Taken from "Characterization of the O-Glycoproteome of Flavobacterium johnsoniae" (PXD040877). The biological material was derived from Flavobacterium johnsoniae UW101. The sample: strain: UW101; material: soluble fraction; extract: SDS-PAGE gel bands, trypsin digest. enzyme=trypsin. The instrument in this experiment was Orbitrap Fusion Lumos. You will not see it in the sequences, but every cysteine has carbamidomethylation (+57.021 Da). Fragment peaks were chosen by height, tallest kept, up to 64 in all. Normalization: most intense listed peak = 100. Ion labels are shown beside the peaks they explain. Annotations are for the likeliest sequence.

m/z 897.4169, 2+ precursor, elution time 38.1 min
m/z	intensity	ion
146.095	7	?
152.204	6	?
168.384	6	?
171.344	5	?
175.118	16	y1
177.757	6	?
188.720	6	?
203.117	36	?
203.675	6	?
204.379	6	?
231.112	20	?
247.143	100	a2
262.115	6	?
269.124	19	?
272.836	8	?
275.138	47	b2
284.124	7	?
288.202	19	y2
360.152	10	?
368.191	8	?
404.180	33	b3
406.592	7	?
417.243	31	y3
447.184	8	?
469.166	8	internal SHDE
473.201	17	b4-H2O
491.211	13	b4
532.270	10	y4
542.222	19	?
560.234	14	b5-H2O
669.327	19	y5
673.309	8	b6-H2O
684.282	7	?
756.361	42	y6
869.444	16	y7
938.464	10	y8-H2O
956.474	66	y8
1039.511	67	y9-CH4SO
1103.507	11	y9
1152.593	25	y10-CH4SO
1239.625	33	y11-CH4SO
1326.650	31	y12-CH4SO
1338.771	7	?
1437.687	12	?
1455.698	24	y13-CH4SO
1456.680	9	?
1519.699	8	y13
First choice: [Delta:H(2)C(2)]-TFESSLM[Oxidation]SLSHDELR
Estimated confidence: fairly confident
Alternatives: none close
Modified residues: an acetaldehyde adduct on the N-terminus and oxidation on M7 | Monoisotopic mass: 1792.8302 Da | Error: -6.1 ppm | Explained intensity: 74% | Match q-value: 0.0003 | Protein's organism: Flavobacterium johnsoniae | Order taken from the database: T1-F2, S5-L6